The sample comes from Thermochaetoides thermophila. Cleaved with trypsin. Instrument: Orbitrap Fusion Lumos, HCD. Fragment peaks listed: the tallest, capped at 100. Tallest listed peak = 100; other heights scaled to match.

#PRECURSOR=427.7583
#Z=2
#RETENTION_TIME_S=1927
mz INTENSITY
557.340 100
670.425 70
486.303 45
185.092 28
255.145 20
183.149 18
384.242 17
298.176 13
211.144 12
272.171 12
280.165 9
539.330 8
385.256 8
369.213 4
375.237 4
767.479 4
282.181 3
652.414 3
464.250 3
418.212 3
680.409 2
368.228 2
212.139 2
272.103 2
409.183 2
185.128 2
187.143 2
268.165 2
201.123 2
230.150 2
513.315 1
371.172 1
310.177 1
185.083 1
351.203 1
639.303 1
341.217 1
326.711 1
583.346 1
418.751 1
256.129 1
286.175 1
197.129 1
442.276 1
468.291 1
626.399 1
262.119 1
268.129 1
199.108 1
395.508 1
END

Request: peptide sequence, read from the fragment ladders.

With m/z 427.7583 and charge 2+, the precursor has a neutral mass of 853.502 Da.

y ions read from the C-terminal end; the starting point is water plus a proton (19.018):
y2 272.171: +253.153 = perhaps P + R (order unknown)
y3 385.256: +113.085 = L/I
y4 486.303: +101.047 = T
y6 670.425: +184.122 = perhaps A + L/I (order unknown)
y7 767.479: +97.054 = P
The last y ion falls 87.03 short of MH+, which corresponds to S

b ladder, starting at 1.007 for a proton, read from the N-terminus:
b2 185.092: +184.085 = perhaps P + S (order unknown)
b3 256.129: +71.037 = A
b4 369.213: +113.084 = L/I
b6 583.346: +214.133 = perhaps L/I + T (order unknown)
Last b ion to MH+ minus water: 253.15 = perhaps P + R (order unknown)

From these steps alone: SPALTL[253.153]. Each L may be isoleucine.

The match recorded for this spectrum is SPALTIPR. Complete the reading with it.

PR weighs 253.154, for the gap of 253.153.
Total: 853.502 Da calculated, 853.502 Da from the precursor.

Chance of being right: 99%
Peak labels: 272.171 y2; 385.256 y3; 486.303 y4; 670.425 y6; 767.479 y7; 384.242 y7^2+; 185.092 b2; 256.129 b3; 369.213 b4; 583.346 b6; 255.145 y2-NH3; 368.228 y3-NH3; 468.291 y4-H2O; 652.414 y6-H2O; 326.711 y6-H2O^2+; 375.237 y7-H2O^2+; 351.203 b4-H2O; 341.217 a4; 418.751 p-H2O^2+; 183.149 IP-CO internal; 185.128 AL internal; 211.144 IP internal; 268.165 ALT-H2O internal; 282.181 PAL internal; 286.175 ALT internal